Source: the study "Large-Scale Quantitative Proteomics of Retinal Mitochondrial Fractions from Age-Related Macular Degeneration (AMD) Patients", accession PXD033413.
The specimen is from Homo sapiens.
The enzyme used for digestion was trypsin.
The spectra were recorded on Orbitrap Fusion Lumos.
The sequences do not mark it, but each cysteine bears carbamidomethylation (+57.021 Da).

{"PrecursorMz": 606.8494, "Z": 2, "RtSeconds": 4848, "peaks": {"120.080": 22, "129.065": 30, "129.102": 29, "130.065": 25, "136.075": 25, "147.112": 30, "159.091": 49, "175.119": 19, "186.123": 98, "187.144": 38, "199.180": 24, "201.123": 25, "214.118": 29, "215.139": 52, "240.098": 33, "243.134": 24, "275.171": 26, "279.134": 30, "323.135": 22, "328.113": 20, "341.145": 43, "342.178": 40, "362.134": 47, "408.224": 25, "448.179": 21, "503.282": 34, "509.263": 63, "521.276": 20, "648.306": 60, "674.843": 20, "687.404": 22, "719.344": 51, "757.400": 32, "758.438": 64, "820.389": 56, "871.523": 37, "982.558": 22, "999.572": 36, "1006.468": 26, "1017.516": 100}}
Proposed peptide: NVQIAAILDQK 99%
Modified residues: none
Theoretical neutral mass: 1211.6874 Da
Backbone bonds with an ion: 7 of 10
Source protein: RUN and FYVE domain-containing protein 2 (RUFY2, Q8WXA3)
Position in protein: 196-206
Species: Homo sapiens
Order not fixed by the main ion series: N1-V2, A6-I7, L8-D9
Interpreted peaks:
129.102  y1-H2O
147.112  y1
186.123  a2
214.118  b2
275.171  y2
342.178  b3
503.282  y4
687.404  y6
758.438  y7
871.523  y8
982.558  y9-NH3
999.572  y9